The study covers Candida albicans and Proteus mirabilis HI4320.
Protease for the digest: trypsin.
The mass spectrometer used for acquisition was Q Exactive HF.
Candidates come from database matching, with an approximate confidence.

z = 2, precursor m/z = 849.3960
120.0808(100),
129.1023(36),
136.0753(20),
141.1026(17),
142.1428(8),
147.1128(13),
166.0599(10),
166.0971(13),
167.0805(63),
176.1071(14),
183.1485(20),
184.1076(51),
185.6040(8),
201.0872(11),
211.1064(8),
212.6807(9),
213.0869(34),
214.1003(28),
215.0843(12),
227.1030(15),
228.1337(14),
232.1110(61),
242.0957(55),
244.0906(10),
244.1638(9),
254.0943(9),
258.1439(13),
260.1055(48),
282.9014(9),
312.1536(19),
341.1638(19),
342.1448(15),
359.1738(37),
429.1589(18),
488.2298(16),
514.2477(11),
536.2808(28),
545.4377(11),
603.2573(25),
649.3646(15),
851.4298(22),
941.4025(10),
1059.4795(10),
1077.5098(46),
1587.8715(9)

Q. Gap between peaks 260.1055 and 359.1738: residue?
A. Peak-to-peak difference 99.0683; matches valine (V), residue mass 99.0684.

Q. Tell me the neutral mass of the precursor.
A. 1696.777 Da, from (m/z − 1.00728) × 2.

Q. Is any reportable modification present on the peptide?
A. No, there is none to report.

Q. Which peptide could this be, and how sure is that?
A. QMVFDPESDLNQFK
How sure: 0.99
Competing matches: -

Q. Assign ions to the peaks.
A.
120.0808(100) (Imm-F),
129.1023(36) (y1-H2O+),
136.0753(20) (?),
141.1026(17) (?),
142.1428(8) (?),
147.1128(13) (y1+),
166.0599(10) (?),
166.0971(13) (?),
167.0805(63) (?),
176.1071(14) (?),
183.1485(20) (?),
184.1076(51) (?),
185.6040(8) (?),
201.0872(11) (?),
211.1064(8) (?),
212.6807(9) (?),
213.0869(34) (internal-DP),
214.1003(28) (?),
215.0843(12) (?),
227.1030(15) (internal-PE),
228.1337(14) (internal-LN),
232.1110(61) (a2+),
242.0957(55) (b2-H2O+),
244.0906(10) (?),
244.1638(9) (?),
254.0943(9) (?),
258.1439(13) (?),
260.1055(48) (b2+),
282.9014(9) (?),
312.1536(19) (?),
341.1638(19) (b3-H2O+),
342.1448(15) (b3-NH3+),
359.1738(37) (b3+),
429.1589(18) (internal-DPES),
488.2298(16) (b4-H2O+),
514.2477(11) (?),
536.2808(28) (y4+),
545.4377(11) (?),
603.2573(25) (b5-H2O+),
649.3646(15) (y5+),
851.4298(22) (y7+),
941.4025(10) (?),
1059.4795(10) (?),
1077.5098(46) (y9+),
1587.8715(9) (?)